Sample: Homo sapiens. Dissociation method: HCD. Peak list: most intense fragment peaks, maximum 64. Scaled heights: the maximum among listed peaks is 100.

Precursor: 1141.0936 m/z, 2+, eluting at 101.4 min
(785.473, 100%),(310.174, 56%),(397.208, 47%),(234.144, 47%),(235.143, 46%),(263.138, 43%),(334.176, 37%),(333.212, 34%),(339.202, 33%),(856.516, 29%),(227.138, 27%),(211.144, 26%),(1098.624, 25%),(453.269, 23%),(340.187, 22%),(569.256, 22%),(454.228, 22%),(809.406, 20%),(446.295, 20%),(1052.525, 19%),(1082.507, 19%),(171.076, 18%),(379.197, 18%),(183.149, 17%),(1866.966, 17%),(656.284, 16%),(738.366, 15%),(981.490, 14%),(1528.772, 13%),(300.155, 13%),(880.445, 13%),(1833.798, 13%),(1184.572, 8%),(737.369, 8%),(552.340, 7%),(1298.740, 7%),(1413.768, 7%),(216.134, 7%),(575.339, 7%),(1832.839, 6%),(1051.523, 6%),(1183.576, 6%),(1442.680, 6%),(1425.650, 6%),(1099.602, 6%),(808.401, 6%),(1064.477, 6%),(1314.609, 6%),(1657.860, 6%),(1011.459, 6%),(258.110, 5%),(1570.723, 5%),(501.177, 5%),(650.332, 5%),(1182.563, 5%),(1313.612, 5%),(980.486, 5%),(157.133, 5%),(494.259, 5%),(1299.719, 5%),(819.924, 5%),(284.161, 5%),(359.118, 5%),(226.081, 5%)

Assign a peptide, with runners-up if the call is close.
[Acetyl]-ALTSPLQDDSINQAPLEIVSK
Posterior probability: 99%

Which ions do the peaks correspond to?
183.149 → int. PL-28
211.144 → int. PL
216.134 → y2-18
227.138 → b2
234.144 → y2
310.174 → b3-18
333.212 → y3
339.202 → int. PLQ
340.187 → int. PLE
359.118 → int. QDD
397.208 → b4-18
446.295 → y4
453.269 → int. PLEI
454.228 → int. PLQD
494.259 → b5-18
552.340 → int. PLEIV
569.256 → int. PLQDD
575.339 → y5
656.284 → int. PLQDDS
785.473 → y7
819.924 → y15-18^2
856.516 → y8
1098.624 → y10
1183.576 → b11
1184.572 → b11 isotope
1298.740 → y12
1413.768 → y13
1528.772 → y14
1866.966 → y17

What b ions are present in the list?
b2 and b11.

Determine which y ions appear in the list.
y2, y3, y4, y5, y7, y8, y10, y12, y13, y14 and y17.

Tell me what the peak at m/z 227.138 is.
m/z: 227.138 | Ion: b2 | Description: the first 2 residues (AL), charge 1+